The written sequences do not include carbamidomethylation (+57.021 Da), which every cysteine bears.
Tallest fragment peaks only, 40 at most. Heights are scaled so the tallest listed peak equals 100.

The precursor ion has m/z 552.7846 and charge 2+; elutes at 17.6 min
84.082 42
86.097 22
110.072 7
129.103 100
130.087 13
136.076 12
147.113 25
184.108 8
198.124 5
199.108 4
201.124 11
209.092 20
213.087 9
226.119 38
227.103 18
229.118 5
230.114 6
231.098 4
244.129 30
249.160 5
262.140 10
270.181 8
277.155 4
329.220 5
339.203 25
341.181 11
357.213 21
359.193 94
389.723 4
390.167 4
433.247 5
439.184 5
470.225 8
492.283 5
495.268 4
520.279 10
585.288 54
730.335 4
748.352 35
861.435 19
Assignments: 147.113 is y(1); 262.140 is y(2); 359.193 is y(3); 585.288 is y(5); 748.352 is y(6); 861.435 is y(7); 495.268 is y(8)^2; 244.129 is b(2); 357.213 is b(3); 520.279 is b(4); 129.103 is y(1)-H2O; 130.087 is y(1)-NH3; 341.181 is y(3)-H2O; 470.225 is y(4)-H2O; 730.335 is y(6)-H2O; 226.119 is b(2)-H2O; 227.103 is b(2)-NH3; 339.203 is b(3)-H2O; 329.220 is a(3); 492.283 is a(4); 213.087 is int PD; 249.160 is int LY-CO; 277.155 is int LY; 390.167 is int YPE; 439.184 is int PEPD; 84.082 is Imm-K-NH3; 86.097 is Imm-L/I; 136.076 is Imm-Y
Possible sequences:
* DKLYPEPDK - 0.99
PTMs: none
Bonds covered: 7 of 8
Observed mass: 1103.555 Da
Specificity: one end was not made by the enzyme

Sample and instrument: Enzyme used for proteolysis: trypsin. Acquisition was done on Q Exactive.